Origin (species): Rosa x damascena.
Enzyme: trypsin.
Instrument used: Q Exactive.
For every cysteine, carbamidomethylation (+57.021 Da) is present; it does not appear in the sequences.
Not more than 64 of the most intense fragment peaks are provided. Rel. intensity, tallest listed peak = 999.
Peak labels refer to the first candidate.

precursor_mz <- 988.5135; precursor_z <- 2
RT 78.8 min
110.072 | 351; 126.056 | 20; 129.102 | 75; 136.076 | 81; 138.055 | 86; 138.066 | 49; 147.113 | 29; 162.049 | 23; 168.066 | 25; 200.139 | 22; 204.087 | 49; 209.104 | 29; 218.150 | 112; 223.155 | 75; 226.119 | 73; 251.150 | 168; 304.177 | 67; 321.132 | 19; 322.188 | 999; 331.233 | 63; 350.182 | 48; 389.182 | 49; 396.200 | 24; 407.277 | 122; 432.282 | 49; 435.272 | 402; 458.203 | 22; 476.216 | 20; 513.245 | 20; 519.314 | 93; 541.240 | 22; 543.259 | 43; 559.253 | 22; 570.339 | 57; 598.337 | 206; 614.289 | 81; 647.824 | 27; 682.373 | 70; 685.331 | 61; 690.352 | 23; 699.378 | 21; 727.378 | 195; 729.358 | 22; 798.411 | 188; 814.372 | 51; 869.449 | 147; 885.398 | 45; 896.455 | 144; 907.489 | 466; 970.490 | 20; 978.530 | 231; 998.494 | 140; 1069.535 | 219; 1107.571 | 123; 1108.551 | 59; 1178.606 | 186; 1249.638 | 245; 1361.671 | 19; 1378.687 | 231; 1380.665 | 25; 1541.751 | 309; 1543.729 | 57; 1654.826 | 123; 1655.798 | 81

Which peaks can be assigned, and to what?
322.188,b3
907.489,y8
435.272,b4
110.072,imm(H)
1541.751,y14
1249.638,y12
1378.687,y13
978.530,y9
1069.535,b10
598.337,b5
727.378,b6
798.411,b7
1178.606,y11
251.150,int. HL
869.449,b8
896.455,y16++
998.494,b9
1107.571,y10
1654.826,y15
407.277,a4
218.150,y2
519.314,y5
136.076,imm(Y)
223.155,int. HL-CO
129.102,y1-H2O
226.119,int. PQ
682.373,y6
304.177,b3-H2O
331.233,y3
570.339,a5
389.182,int. PQY
432.282,y4
543.259,int. HLYE
147.113,y1
209.104,int. AH
647.824,b12++
729.358,b13++
200.139,y2-H2O
476.216,int. PQYS
1361.671,y13-NH3

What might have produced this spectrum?
LAHLYEAAEAPQYSTLAK
Certainty: 99%
Other possibilities: -

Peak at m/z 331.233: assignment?
m/z 331.233 corresponds to y3, i.e. the last 3 residues (LAK), charge 1+.

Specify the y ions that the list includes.
y1, y2, y3, y4, y5, y6, y8, y9, y10, y11, y12, y13, y14, y15 and y16.

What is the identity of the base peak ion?
Identity of m/z 322.188: b3 - the first 3 residues (LAH), charge 1+.